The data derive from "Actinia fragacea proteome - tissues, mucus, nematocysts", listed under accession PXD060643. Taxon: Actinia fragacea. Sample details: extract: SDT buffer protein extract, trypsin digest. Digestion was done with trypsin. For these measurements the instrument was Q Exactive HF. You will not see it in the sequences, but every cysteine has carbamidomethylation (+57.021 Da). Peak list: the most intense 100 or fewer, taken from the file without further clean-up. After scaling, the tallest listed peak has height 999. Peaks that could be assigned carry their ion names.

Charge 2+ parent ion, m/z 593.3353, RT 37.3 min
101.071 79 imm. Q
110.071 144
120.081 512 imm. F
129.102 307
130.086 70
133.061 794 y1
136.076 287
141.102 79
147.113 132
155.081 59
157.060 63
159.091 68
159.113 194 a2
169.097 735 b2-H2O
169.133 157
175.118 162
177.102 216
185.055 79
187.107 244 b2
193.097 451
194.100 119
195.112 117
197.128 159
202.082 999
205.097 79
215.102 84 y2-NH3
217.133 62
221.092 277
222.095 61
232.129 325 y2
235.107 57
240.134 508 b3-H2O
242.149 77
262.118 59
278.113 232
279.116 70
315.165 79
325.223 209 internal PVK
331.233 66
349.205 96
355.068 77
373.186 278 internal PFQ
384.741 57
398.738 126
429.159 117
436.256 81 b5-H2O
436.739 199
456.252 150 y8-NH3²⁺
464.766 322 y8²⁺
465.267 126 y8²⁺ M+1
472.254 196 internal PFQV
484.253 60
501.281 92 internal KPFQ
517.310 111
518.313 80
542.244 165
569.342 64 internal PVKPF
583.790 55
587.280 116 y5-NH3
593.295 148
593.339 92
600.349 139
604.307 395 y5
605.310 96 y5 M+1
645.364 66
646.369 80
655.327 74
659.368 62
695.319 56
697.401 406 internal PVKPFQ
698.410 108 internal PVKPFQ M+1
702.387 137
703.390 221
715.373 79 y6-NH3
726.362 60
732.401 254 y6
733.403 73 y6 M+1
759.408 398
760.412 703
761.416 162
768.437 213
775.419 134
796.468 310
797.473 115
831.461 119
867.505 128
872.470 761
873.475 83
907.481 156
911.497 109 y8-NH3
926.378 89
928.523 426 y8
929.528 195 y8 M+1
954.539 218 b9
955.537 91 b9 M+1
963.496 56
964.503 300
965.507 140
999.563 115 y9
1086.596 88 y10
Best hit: VSAPVKPFQVN (0.99)
Chemical formula: C55H88N14O15
Theoretical neutral mass: 1184.6554 Da
Precursor error: +0.6 ppm
Share of listed intensity explained: 42%
Bonds covered: 7 of 10
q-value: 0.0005
From protein: ZP domain-containing protein-like isoform X1 (LOC116301747, A0A6P8IIX6)
Location: 319-329
Measured neutral mass: 1184.656 Da
Cleavage: one end was not made by the enzyme